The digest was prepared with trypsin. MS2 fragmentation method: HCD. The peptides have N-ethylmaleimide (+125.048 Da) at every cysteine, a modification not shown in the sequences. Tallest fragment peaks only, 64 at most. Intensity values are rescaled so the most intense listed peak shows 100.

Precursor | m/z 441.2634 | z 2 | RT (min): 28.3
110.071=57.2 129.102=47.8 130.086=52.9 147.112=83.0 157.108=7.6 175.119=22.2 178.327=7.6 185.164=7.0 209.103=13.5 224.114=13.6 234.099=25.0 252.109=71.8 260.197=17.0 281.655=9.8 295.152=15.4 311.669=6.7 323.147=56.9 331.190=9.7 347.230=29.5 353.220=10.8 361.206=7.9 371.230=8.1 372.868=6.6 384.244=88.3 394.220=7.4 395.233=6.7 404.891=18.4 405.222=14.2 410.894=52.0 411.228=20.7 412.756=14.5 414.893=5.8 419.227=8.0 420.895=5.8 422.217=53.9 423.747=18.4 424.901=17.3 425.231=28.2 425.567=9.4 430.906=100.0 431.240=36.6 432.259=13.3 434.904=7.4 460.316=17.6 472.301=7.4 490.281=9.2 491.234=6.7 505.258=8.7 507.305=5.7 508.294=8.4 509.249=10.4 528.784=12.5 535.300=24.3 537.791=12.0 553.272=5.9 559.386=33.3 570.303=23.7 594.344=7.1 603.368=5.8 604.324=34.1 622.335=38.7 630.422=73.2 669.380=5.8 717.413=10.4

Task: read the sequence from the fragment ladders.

For the precursor at m/z 441.2634 in charge state 2+, the neutral mass is 880.512 Da.

Here is the y series, read from the C-terminus and starting from water plus a proton (19.018):
y1 147.112: +128.094 = K
y2 260.197: +113.085 = L/I
y3 347.230: +87.033 = S
y4 460.316: +113.086 = L/I
y5 559.386: +99.070 = V
y6 630.422: +71.036 = A
How far from the last y ion to MH+? 251.10 = tentatively H + N, order unknown

b series, N-terminal residue first, counted from a proton (1.007):
b ion 252.109: +251.102 = tentatively H + N, order unknown
b ion 323.147: +71.038 = A
b ion 422.217: +99.070 = V
b ion 535.300: +113.083 = L/I
b ion 622.335: +87.035 = S
The gap from the last b ion to the whole peptide (MH+, less water) is 241.17, which corresponds to tentatively K + L/I, order unknown

Result: (251.102 Da)AVLSLK, incomplete where a mass is shown. Mass does not tell L from I, so L stands for either.

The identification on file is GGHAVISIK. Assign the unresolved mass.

GGH accounts for the 251.102 gap (calc. 251.102).
Its calculated mass is 880.513 Da, and the precursor gives 880.512.

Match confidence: confident
Explained peaks: 147.112 = y1; 260.197 = y2; 347.230 = y3; 460.316 = y4; 559.386 = y5; 630.422 = y6; 384.244 = y7²⁺; 412.756 = y8²⁺; 252.109 = b3; 323.147 = b4; 422.217 = b5; 535.300 = b6; 622.335 = b7; 311.669 = b7²⁺; 129.102 = y1-H2O; 130.086 = y1-NH3; 234.099 = b3-H2O; 604.324 = b7-H2O; 717.413 = b8-H2O; 224.114 = a3; 295.152 = a4; 394.220 = a5; 507.305 = a6; 432.259 = p-H2O²⁺; 209.103 = HA internal; 371.230 = AVIS internal; 110.071 = immonium H